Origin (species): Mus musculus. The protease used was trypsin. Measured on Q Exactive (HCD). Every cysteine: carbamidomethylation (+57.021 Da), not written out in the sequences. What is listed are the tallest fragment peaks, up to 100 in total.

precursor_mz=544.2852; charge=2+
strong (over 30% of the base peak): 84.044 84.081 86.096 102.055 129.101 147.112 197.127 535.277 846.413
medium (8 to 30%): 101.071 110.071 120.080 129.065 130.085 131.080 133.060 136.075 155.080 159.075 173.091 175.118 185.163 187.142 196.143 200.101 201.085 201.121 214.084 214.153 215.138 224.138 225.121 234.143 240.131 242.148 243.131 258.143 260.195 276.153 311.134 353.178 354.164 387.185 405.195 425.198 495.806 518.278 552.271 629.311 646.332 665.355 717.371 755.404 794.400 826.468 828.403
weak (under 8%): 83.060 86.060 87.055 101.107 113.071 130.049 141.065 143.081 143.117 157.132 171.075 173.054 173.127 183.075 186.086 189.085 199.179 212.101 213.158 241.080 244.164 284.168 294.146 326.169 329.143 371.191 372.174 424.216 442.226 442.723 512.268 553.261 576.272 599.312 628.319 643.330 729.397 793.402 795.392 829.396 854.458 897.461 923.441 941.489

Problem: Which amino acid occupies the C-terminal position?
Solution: K, lysine.

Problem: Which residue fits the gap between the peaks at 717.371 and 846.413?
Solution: They sit 129.042 apart, and that matches glutamate (E) (residue mass 129.043).

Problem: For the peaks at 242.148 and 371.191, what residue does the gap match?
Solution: Delta = 129.043; match: glutamate (E) (residue mass 129.043).

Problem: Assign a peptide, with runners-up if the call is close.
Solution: QLEAQLEEK (prob. 0.99)

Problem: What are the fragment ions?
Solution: immonium L/I at 86.096, y1 at 147.112, immonium E at 102.055, y1-18 at 129.101, immonium K-17 at 84.081, p-18^2 at 535.277, immonium E-18 at 84.044, y7 at 846.413, y6 at 717.371, y1-17 at 130.085, a2 at 214.153, a1 at 101.071, y2 at 276.153, y2-18 at 258.143, y4 at 518.278, b3-17 at 354.164, b2-17 at 225.121, int. EA-28 at 173.091, y3-18 at 387.185, int. EA at 201.085, b5-18 at 552.271, y5-17 at 629.311, b2-18 at 224.138, int. EAQ-18 at 311.134, y5 at 646.332, b7-18 at 794.400, b2 at 242.148, int. LE-28 at 215.138, int. AQ at 200.101, y7-18 at 828.403, y3 at 405.195, b6-18 at 665.355, b4-17 at 425.198, int. LE at 243.131, b3-18 at 353.178, b4-18 at 424.216, int. EAQ at 329.143, y5-18 at 628.319, int. EA-18 at 183.075, b5-17 at 553.261, b8-18 at 923.441, b4 at 442.226, b3 at 371.191, y8-18 at 941.489, immonium K at 101.107, int. LEE at 372.174